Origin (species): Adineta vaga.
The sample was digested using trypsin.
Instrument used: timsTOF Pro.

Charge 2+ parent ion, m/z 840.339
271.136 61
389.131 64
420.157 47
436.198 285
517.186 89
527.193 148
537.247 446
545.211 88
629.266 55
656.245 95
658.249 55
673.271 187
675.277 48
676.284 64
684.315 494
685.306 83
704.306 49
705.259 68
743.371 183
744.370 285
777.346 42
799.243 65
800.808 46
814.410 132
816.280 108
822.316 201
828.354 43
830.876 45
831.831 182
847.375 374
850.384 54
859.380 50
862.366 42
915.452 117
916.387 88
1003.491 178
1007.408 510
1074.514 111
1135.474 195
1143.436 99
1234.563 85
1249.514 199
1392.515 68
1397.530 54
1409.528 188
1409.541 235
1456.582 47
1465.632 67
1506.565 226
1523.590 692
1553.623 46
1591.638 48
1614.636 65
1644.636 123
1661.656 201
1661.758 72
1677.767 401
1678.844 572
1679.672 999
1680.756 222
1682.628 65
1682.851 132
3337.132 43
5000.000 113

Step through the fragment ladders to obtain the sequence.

With a charge of 2+, the precursor at m/z 840.339 amounts to 1678.663 Da as a neutral molecule.

y series, C-terminal residue first, counted from water plus a proton (19.018):
y(n) 436.198: +417.180 = a stretch of undetermined residues
y(n) 537.247: +101.049 = T
y(n) 684.315: +147.068 = F
y(n) 847.375: +163.060 = Y
y(n) 1007.408: +160.033 = C(+57.02)
y(n) 1135.474: +128.066 = Q
y(n) 1249.514: +114.040 = N
y(n) 1409.541: +160.027 = C(+57.02)
y(n) 1523.590: +114.049 = N
From: last y ion; to: whole peptide (MH+); difference: 156.08 = a gap that fits G + V (order open)

Reading the b ions from the N-terminus, with a proton (1.007) as the start:
b(n) 271.136: +270.129 = a gap that fits N + R (order open)
b(n) 545.211: +274.075 = a gap that fits C(+57.02) + N (order open)
b(n) 673.271: +128.060 = Q
b(n) 1143.436: +470.165 = a stretch of undetermined residues

These steps get as far as <gap 156.08>NC(+57.02)NQC(+57.02)YFT<gap 417.180>, leaving the gaps open.

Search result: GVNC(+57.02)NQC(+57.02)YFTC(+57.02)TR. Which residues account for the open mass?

156.08: GV, 156.090 by calculation
417.180: C(+57.02)TR, 417.179 by calculation
Total: 1678.665 Da calculated, 1678.663 Da from the precursor.

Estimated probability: 99%
Assignments:
| m/z | ion |
|---|---|
| 271.136 | b3 |
| 436.198 | y3 |
| 517.186 | internal NC(+57.02)NQ |
| 537.247 | y4 |
| 545.211 | b5 |
| 656.245 | b6-NH3 |
| 673.271 | b6 |
| 684.315 | y5 |
| 816.280 | b7-NH3 |
| 831.831 | precursor-NH3++ |
| 847.375 | y6 |
| 1007.408 | y7 |
| 1135.474 | y8 |
| 1143.436 | b9 |
| 1249.514 | y9 |
| 1392.515 | y10-NH3 |
| 1409.541 | y10 |
| 1506.565 | y11-NH3 |
| 1523.590 | y11 |
| 1679.672 | precursor |